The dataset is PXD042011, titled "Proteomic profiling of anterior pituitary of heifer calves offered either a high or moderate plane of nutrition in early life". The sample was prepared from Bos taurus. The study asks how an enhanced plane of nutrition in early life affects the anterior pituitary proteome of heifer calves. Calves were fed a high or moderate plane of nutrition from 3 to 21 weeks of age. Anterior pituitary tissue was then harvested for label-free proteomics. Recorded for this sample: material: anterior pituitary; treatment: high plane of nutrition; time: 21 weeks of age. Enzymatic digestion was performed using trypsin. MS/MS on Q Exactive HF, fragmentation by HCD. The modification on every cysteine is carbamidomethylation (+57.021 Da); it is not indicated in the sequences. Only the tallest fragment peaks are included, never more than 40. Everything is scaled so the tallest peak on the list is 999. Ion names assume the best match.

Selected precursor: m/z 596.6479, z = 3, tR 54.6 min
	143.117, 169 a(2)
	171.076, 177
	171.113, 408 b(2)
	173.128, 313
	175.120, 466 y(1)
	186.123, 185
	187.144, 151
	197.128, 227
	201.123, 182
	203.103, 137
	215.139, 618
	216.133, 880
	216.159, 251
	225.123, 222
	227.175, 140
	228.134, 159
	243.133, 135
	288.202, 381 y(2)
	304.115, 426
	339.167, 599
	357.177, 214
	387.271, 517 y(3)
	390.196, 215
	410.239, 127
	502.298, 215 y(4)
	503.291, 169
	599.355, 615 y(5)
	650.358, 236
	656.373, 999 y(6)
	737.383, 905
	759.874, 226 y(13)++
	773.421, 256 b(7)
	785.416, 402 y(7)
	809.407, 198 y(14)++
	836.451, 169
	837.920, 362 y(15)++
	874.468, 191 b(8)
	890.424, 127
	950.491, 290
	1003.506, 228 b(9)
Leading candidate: LGVFRAETEEGPDVLR, 99%
PTMs: none
Monoisotopic mass: 1786.9214 Da
Explained intensity: 44%
Bond coverage: 12 of 15
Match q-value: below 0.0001
Observed mass: 1786.922 Da
Order not shown by the fragments: F4-E7